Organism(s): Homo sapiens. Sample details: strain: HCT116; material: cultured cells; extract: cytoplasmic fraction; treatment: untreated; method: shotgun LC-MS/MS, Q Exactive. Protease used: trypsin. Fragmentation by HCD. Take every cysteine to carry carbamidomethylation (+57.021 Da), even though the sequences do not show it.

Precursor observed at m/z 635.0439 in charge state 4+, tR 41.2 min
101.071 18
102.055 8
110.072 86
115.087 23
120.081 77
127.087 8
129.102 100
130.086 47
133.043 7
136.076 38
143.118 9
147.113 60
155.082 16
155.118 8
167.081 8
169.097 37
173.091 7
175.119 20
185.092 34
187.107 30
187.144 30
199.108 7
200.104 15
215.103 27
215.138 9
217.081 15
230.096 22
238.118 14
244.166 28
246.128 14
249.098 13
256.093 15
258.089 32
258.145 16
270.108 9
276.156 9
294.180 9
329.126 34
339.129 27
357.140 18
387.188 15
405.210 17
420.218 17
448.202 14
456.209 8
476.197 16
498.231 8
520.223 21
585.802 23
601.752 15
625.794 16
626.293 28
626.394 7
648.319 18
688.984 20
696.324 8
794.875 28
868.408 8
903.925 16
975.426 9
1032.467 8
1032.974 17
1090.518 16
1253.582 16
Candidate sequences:
- VN[+0.9840]GTTPCAFPTHYEEALKDEEK | secure
Formula: C110H165N27O40S
Monoisotopic mass: 2536.1428 Da
Mass error: +1.5 ppm
Source protein: Melanoma-associated antigen B2 (MAGEB2, O15479)
Residues: 295-316
Precursor neutral mass: 2536.146 Da
Residues whose order the peaks leave open: V1-N2, G3-T5, P6-C7, P10-H12, E14-L17, D19-E20
Ion assignments: 102.055 = imm E | 110.072 = imm H | 120.081 = imm F | 129.102 = y1-H2O | 130.086 = y1-NH3 | 133.043 = imm C(cam) | 136.076 = imm Y | 147.113 = y1 | 187.107 = a2 | 199.108 = internal-TP | 215.103 = b2 | 230.096 = internal-PC-CO | 258.089 = internal-PC | 258.145 = y2-H2O | 276.156 = y2 | 329.126 = internal-PCA | 387.188 = y3-H2O | 456.209 = b5-H2O | 476.197 = internal-PCAF | 520.223 = y4 | 648.319 = y5 | 794.875 = y13++ | 868.408 = y14++ | 903.925 = y15++ | 975.426 = y16-NH3++ | 1032.467 = y17++ | 1032.974 = y17++ isotope | 1090.518 = y9 | 1253.582 = y10